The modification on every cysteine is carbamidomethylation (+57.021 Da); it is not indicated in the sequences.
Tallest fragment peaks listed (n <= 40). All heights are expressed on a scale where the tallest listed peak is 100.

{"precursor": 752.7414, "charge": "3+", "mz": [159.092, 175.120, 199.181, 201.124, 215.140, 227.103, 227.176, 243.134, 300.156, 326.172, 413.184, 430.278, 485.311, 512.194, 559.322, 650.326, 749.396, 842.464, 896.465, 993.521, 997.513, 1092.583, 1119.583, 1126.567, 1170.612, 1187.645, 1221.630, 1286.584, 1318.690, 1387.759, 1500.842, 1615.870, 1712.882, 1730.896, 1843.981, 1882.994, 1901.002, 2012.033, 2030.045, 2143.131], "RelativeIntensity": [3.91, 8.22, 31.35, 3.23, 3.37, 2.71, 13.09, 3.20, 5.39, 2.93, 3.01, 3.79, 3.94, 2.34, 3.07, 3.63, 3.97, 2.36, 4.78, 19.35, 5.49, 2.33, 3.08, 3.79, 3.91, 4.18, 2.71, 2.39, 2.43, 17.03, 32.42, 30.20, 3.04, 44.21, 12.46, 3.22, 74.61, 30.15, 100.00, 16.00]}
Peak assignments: y1+ (175.120), a2+ (199.181), internal-IS (201.124), internal-LT (215.140), b2+ (227.176), internal-LE (243.134), internal-LEG (300.156), y4+ (430.278), y5+ (559.322), b18-NH3++ (997.513), y10+ (1187.645), y12+ (1387.759), y13+ (1500.842), y14+ (1615.870), y15-H2O+ (1712.882), y15+ (1730.896), y16+ (1843.981), y17-H2O+ (1882.994), y17+ (1901.002), y18-H2O+ (2012.033), y18+ (2030.045), y19+ (2143.131)
Rank 1: LLEGLDDISLTLREEEAIAR
Est. probability: 99%
Close rivals: none
Calculated monoisotopic mass: 2255.2009 Da
Error: +0.7 ppm
Explained intensity: 86%
Bonds covered: 12 of 19
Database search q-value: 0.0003
Protein: 3-isopropylmalate dehydratase small subunit (leuD2, A0ABY3YZF8)
Taxon: Streptomyces rimosus
Residues whose order the peaks leave open: S9-L10, T11-E15, A17-A19

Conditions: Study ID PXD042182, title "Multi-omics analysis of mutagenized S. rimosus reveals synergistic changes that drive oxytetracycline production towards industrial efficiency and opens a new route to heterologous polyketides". The sample was obtained from Streptomyces rimosus subsp. rimosus. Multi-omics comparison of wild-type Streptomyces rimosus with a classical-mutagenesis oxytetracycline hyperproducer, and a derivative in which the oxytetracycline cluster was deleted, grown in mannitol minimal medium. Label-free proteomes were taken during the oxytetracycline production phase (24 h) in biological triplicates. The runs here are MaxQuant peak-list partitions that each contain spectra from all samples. Experimental condition: material: cells. The proteins had been digested by trypsin. Run on Q Exactive HF. Charge deconvolution was applied to those fragments whose charge was readable.